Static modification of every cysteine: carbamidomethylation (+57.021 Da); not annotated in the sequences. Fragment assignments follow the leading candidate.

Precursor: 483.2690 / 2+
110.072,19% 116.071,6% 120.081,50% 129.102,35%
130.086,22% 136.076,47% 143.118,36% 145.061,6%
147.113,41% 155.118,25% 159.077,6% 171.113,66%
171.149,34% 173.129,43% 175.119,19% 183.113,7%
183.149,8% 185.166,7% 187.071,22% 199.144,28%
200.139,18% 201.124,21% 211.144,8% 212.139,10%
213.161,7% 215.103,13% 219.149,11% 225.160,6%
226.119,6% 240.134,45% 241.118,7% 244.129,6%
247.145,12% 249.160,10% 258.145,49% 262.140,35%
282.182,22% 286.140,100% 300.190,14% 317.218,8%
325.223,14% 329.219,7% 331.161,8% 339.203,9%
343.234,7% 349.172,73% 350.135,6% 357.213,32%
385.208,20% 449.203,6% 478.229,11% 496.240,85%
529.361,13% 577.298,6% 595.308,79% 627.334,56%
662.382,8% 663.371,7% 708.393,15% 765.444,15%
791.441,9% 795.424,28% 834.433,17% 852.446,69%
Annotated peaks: 147.113 y1 | 262.140 y2 | 349.172 y3 | 496.240 y4 | 595.308 y5 | 708.393 y6 | 795.424 y7 | 852.446 y8 | 171.113 b2 | 258.145 b3 | 129.102 y1-18 | 130.086 y1-17 | 244.129 y2-18 | 331.161 y3-18 | 478.229 y4-18 | 577.298 y5-18 | 834.433 y8-18 | 240.134 b3-18 | 143.118 a2 | 145.061 internal GS | 173.129 internal SI-28 | 183.113 internal SI-18 | 185.166 internal IV-28 | 201.124 internal SI | 213.161 internal IV | 219.149 internal VF-28 | 247.145 internal VF | 282.182 internal SIV-18 | 300.190 internal SIV | 350.135 internal FSD | 357.213 internal GSIV | 449.203 internal VFSD | 120.081 imm(F)
Leading candidate: LGSIVFSDK, near certain, 99%
Modifications: none | Elemental formula: C44H72N10O14 | Calculated monoisotopic mass: 964.5229 Da | Mass error: +0.5 ppm | Explained intensity: 63% | Backbone bonds with an ion: 8 of 8 | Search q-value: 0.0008

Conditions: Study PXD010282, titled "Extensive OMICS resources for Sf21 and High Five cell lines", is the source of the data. Species in the dataset: Spodoptera frugiperda and Trichoplusia ni. Experimental condition: strain: Sf21; material: cells; extract: tryptic peptides, high pH reversed-phase prefractionated; method: MaxQuant Andromeda peak list, HCD FTMS. Proteins were proteolysed with trypsin. Fragments with a clear isotope pattern were recalculated as singly charged ions.